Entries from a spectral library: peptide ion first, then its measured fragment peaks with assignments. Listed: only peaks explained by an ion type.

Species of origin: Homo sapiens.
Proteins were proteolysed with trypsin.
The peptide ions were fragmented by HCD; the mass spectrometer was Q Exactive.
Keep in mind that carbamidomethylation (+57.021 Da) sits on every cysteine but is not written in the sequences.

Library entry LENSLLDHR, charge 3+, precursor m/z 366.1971
84.045 (int. 7) [imm E-H2O],
86.097 (int. 100) [imm L/I],
87.055 (int. 5) [imm N],
102.055 (int. 9) [imm E],
110.071 (int. 20) [imm H],
112.087 (int. 3) [imm R-NH3],
158.092 (int. 4) [y1-NH3],
173.128 (int. 44) [internal SL-CO],
174.087 (int. 4) [internal NS-CO],
175.118 (int. 29) [y1],
183.112 (int. 2) [internal SL-H2O],
201.123 (int. 12) [internal SL],
202.082 (int. 5) [internal NS],
215.138 (int. 17) [a2],
226.082 (int. 5) [internal EN-H2O],
243.133 (int. 6) [b2],
244.093 (int. 3) [internal EN],
270.647 (int. 4) [y4^2],
294.165 (int. 3) [y2-H2O],
295.148 (int. 3) [y2-NH3],
312.177 (int. 67) [y2],
315.164 (int. 2) [internal NSL],
327.190 (int. 2) [y5^2],
370.706 (int. 2) [y6^2],
427.204 (int. 13) [y3],
540.287 (int. 20) [y4],
653.372 (int. 7) [y5],
740.403 (int. 7) [y6]
Confidence in the match: 99%

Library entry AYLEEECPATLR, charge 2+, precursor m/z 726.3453
102.055 (int. 3) [imm E],
133.043 (int. 6) [imm C(cam)],
136.075 (int. 65) [imm Y],
175.119 (int. 18) [y1],
207.112 (int. 100) [a2],
215.138 (int. 18) [internal TL],
231.097 (int. 3) [internal EE-CO],
235.107 (int. 87) [b2],
241.082 (int. 9) [internal EE-H2O],
243.133 (int. 26) [internal LE],
249.159 (int. 8) [internal YL-CO],
252.134 (int. 2) [internal PAT-H2O],
259.092 (int. 9) [internal EE],
270.143 (int. 4) [internal PAT],
277.154 (int. 6) [internal YL],
288.202 (int. 6) [y2],
290.079 (int. 2) [internal EC],
329.126 (int. 3) [internal CPA],
348.191 (int. 13) [b3],
359.188 (int. 3) [y6^2],
370.123 (int. 4) [internal EEE-H2O],
372.175 (int. 8) [internal LEE],
388.135 (int. 2) [internal EEE],
389.250 (int. 9) [y3],
401.109 (int. 5) [internal EEC-H2O],
406.194 (int. 3) [internal YLE],
419.119 (int. 3) [internal EEC],
460.286 (int. 4) [y4],
477.230 (int. 4) [b4],
501.218 (int. 2) [internal LEEE],
535.239 (int. 2) [internal YLEE],
540.313 (int. 8) [y5-NH3],
557.340 (int. 70) [y5],
699.355 (int. 2) [y6-H2O],
700.340 (int. 3) [y6-NH3],
717.370 (int. 56) [y6],
828.399 (int. 5) [y7-H2O],
846.412 (int. 53) [y7],
957.442 (int. 10) [y8-H2O],
975.454 (int. 80) [y8],
1086.487 (int. 16) [y9-H2O],
1104.497 (int. 81) [y9],
1217.582 (int. 39) [y10]
Confidence in the match: 99%

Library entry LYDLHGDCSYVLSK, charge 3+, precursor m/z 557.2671
129.102 (int. 21) [y1-H2O],
130.086 (int. 12) [y1-NH3],
136.075 (int. 100) [imm Y],
147.112 (int. 21) [y1],
201.123 (int. 8) [internal LS],
216.133 (int. 12) [y2-H2O],
223.155 (int. 7) [internal LH-CO],
234.144 (int. 58) [y2],
249.159 (int. 39) [a2],
251.101 (int. 7) [internal SY],
251.148 (int. 9) [internal LH],
347.227 (int. 32) [y3],
366.175 (int. 14) [internal DLH],
392.180 (int. 4) [b3],
423.196 (int. 5) [internal DLHG],
446.295 (int. 13) [y4],
529.242 (int. 8) [internal YDLH],
583.266 (int. 49) [y10^2],
609.360 (int. 4) [y5],
639.810 (int. 11) [y11^2],
696.390 (int. 5) [y6],
697.317 (int. 13) [y12^2],
778.853 (int. 12) [y13^2],
856.426 (int. 5) [y7],
971.447 (int. 6) [y8],
1010.458 (int. 5) [y9-H2O],
1028.468 (int. 43) [y9],
1165.527 (int. 6) [y10],
1166.531 (int. 7) [y10+i]
Confidence in the match: 99%

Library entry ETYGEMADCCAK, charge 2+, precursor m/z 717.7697
102.055 (int. 7) [a1],
136.075 (int. 100) [imm Y],
147.112 (int. 8) [y1],
159.076 (int. 6) [internal GE-CO],
187.071 (int. 20) [internal GE],
193.097 (int. 5) [internal YG-CO],
203.101 (int. 13) [a2],
213.085 (int. 19) [b2-H2O],
221.091 (int. 10) [internal YG],
231.096 (int. 12) [b2],
318.111 (int. 7) [internal GEM],
350.134 (int. 21) [internal YGE],
376.146 (int. 16) [b3-H2O],
378.177 (int. 19) [y3],
433.167 (int. 12) [b4-H2O],
538.209 (int. 38) [y4],
562.212 (int. 7) [b5-H2O],
653.237 (int. 27) [y5],
724.269 (int. 41) [y6],
855.311 (int. 44) [y7],
984.340 (int. 6) [y8],
1041.371 (int. 33) [y9],
1204.427 (int. 15) [y10]
Confidence in the match: 99%

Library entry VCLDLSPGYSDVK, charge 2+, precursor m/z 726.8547
129.101 (int. 5) [y1-H2O],
130.086 (int. 3) [y1-NH3],
133.042 (int. 9) [imm C(cam)],
136.075 (int. 6) [imm Y],
147.112 (int. 9) [y1],
155.081 (int. 5) [internal PG],
183.112 (int. 3) [internal LS-H2O],
201.122 (int. 5) [internal LS],
221.091 (int. 3) [internal GY],
229.119 (int. 6) [internal LD],
232.110 (int. 22) [a2],
246.126 (int. 30) [internal CL-CO],
246.180 (int. 17) [y2],
260.105 (int. 76) [b2],
274.120 (int. 13) [internal CL],
298.137 (int. 3) [internal DLS-H2O],
316.148 (int. 3) [internal DLS],
318.142 (int. 6) [internal PGY],
342.202 (int. 4) [internal LDL],
361.205 (int. 6) [y3],
373.189 (int. 6) [b3],
389.147 (int. 42) [internal CLD],
405.177 (int. 8) [internal SPGY],
448.238 (int. 16) [y4],
488.215 (int. 12) [b4],
520.202 (int. 35) [internal PGYSD],
611.300 (int. 6) [y5],
619.270 (int. 7) [internal PGYSDV],
668.321 (int. 11) [y6],
747.364 (int. 8) [y7-H2O],
765.374 (int. 100) [y7],
834.392 (int. 4) [y8-H2O],
852.406 (int. 44) [y8],
965.490 (int. 20) [y9],
1080.515 (int. 35) [y10],
1193.599 (int. 32) [y11]
Confidence in the match: 99%